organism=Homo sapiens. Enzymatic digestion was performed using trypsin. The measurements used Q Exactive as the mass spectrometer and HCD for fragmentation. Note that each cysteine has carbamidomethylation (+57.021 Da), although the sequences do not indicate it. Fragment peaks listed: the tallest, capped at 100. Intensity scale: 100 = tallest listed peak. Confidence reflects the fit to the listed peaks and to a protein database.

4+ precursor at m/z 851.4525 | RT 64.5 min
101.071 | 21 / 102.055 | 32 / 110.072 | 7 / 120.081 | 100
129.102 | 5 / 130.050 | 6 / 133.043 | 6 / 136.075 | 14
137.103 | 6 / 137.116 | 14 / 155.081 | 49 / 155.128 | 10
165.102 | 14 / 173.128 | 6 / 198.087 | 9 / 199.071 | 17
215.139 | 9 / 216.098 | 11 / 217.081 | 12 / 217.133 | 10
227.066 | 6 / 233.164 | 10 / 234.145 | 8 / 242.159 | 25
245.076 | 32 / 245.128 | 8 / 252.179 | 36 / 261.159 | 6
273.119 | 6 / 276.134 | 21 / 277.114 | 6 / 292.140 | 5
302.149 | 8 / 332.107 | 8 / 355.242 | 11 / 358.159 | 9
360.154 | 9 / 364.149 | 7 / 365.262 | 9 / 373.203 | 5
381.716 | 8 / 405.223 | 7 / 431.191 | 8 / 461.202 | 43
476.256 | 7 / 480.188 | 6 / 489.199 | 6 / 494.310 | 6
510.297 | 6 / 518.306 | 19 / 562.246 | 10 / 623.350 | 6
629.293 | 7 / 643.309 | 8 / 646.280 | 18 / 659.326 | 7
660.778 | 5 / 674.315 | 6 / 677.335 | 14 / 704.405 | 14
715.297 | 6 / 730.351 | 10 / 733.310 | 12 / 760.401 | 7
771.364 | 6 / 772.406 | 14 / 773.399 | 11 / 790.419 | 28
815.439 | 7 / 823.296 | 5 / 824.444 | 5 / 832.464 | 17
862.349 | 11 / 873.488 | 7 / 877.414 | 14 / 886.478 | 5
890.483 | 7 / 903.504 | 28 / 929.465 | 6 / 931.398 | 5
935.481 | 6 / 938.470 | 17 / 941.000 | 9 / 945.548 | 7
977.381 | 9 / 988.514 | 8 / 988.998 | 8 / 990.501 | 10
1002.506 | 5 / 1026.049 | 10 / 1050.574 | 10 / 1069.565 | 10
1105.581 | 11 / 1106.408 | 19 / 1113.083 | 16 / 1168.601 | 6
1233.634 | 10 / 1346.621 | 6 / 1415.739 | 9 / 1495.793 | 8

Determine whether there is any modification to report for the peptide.
Yes. To report: a heavy SILAC label on K23 and a heavy SILAC label on K31.

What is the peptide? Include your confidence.
GPHLANSILFQSSGLTNGIIEEK[+8.0142]DIHEELPK[+8.0142] 99%

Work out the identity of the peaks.
101.07 Imm-Q, 102.06 Imm-E, 110.07 Imm-H, 120.08 Imm-F, 137.12 y1-18, 155.08 b2, 155.13 y1, 252.18 y2, 273.12 internal ANS, 292.14 b3, 365.26 y3, 405.22 b4, 476.26 b5, 494.31 y4, 623.35 y5, 659.33 b7-18, 677.34 b7, 760.40 y6, 772.41 b8-18, 773.40 b8-17, 790.42 b8, 824.44 y14-18(2+), 873.49 y7, 886.48 b9-17, 890.48 y15(2+), 903.50 b9, 941.00 y16(2+), 988.51 y8, 1026.05 y18(2+), 1050.57 b10, 1069.57 y19(2+), 1113.08 y20(2+), 1168.60 y21-17(2+), 1495.79 y12

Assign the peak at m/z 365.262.
Peak at m/z 365.262, assigned y3: the last 3 residues (LPK), charge 1+.

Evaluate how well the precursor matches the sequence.
Calculated m/z: 851.4523; error: +0.2 ppm.